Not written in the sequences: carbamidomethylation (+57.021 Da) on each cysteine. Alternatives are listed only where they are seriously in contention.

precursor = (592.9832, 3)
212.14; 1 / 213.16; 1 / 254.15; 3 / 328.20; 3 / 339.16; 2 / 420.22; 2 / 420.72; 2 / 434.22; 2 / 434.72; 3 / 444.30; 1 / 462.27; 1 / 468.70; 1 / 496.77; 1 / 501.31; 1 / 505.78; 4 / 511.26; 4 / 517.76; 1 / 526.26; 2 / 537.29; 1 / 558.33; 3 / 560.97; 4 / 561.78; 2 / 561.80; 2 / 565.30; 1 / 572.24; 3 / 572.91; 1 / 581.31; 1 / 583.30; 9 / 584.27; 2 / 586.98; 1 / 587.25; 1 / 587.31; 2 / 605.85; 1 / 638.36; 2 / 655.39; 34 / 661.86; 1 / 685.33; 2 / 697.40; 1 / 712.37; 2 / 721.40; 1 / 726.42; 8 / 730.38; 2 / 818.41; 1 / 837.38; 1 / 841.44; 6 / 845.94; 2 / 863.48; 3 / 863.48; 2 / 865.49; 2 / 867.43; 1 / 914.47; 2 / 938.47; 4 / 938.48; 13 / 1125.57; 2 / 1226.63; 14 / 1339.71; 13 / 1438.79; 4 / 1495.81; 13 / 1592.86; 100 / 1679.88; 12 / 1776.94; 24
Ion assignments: y_4 = 444.30, y_5 = 501.31, y_6 = 558.33, y_7 = 655.39, y_7++ = 328.20, y_8 = 726.42, y_9 = 863.48, y_10++ = 505.78, y_11 = 1125.57, y_12 = 1226.63, y_13 = 1339.71, y_14 = 1438.79, y_15 = 1495.81, y_16 = 1592.86, y_17 = 1679.88, b_4 = 339.16, b_9 = 914.47, b_10++ = 526.26, b_11++ = 561.78, y_7-NH3 = 638.36, y_13-NH3++ = 661.86, b_5-H2O = 420.22, a_3 = 254.15, parent-H2O+++ = 586.98, parent-NH3+++ = 587.31, parent = 1776.94
Matches:
1) PSPGVITDFHAPGGLGVR - near certain
Calculated mass: 1775.9319 Da
Mass error: -2.3 ppm
Bonds covered: 14 of 17
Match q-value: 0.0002
Protein match: Biotin carboxylase (CCNA_01961, A0A0H3CAS3)
Position in protein: 348-365
Taxon: Caulobacter vibrioides
Neutral mass: 1775.928 Da
Cleavage: one end was not made by the enzyme

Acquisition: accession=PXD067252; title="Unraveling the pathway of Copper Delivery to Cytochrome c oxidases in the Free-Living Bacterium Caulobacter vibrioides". The biological material was derived from Caulobacter vibrioides NA1000. The study examines how Caulobacter vibrioides delivers copper to its aa3-type and cbb3-type cytochrome c oxidases, including the roles of the FixI ATPase, the PccA chaperone, CtaG and the outer membrane receptor TccA. Label-free proteomics compared whole-cell proteomes of wild type and Cu-trafficking or oxidase mutants, and of cells grown aerobically or microaerobically in PYE medium. For digestion, trypsin was used. MS instrument: timsTOF Pro.